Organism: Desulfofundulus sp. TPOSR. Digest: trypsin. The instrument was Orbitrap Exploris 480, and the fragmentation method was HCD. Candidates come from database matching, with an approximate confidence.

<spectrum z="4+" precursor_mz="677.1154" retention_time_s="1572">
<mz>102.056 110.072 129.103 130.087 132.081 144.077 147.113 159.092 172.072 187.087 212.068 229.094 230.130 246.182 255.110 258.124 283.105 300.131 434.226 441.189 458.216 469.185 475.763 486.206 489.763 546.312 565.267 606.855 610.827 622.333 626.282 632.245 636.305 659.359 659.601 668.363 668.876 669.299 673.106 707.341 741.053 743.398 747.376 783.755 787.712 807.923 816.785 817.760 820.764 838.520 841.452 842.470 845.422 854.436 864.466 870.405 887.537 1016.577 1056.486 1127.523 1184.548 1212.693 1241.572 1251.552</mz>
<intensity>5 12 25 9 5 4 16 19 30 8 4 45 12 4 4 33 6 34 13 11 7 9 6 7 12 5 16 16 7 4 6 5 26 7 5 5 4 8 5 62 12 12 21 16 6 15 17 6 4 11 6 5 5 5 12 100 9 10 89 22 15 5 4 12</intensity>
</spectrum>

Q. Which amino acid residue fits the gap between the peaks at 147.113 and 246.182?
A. Here the gap is 99.069, a match for valine (V) with its residue mass of 99.068.

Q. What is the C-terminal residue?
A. K, lysine.

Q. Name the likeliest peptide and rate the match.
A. AWVKLNEHLESGEPVEGTVREVVK
Match confidence: high

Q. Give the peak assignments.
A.
  258.12 b2
  129.10 y1-H2O
  747.38 b13++
  159.09 immonium W
  816.79 y22+++
  147.11 y1
  606.86 y11++
  783.76 y21+++
  807.92 y15++
  230.13 a2
  741.05 y20+++
  864.47 y16++
  489.76 b8++
  110.07 immonium H
  743.40 y14++
  1016.58 y9
  130.09 y1-NH3
  887.54 y8
  659.36 y23++++
  610.83 b10++
  841.45 b7
  1212.69 y11
  102.06 immonium E
  546.31 b9++
  820.76 b22+++
  246.18 y2
  622.33 y17+++